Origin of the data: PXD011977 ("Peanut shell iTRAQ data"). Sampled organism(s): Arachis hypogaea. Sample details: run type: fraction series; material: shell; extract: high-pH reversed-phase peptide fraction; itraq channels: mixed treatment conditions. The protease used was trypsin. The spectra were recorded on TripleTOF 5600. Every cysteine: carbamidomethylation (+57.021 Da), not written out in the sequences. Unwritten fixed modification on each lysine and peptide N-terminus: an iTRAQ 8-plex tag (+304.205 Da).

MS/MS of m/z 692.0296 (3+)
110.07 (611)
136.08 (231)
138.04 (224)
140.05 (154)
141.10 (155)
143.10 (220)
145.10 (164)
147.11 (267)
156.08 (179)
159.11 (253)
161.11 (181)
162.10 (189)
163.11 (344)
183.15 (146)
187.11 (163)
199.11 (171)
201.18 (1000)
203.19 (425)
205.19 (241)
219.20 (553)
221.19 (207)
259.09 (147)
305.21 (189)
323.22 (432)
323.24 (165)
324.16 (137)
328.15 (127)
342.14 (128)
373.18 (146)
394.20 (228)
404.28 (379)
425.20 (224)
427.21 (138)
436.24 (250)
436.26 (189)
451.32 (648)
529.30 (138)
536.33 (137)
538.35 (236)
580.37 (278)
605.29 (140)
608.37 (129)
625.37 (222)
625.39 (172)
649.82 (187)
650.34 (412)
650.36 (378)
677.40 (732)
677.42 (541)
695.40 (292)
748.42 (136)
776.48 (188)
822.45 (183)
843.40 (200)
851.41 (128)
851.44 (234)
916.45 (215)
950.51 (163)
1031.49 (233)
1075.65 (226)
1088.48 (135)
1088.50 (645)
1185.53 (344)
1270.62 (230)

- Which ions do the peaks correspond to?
  y1: 451.32
y3: 677.42
y4: 776.48
b1: 436.26
b3: 650.34
b4 2+: 394.20
b5: 916.45
b6: 1031.49
b7: 1088.50
b9 2+: 649.82
imm(H): 110.07

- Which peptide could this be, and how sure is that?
  MVDHEDGPLVPEK
Probability correct: 0.99

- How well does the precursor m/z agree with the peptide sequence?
  We calculate m/z 692.0415, so the error is -17.2 ppm.

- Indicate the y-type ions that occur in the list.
  y1, y3 and y4.

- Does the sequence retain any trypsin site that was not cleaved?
  Missed sites: 0.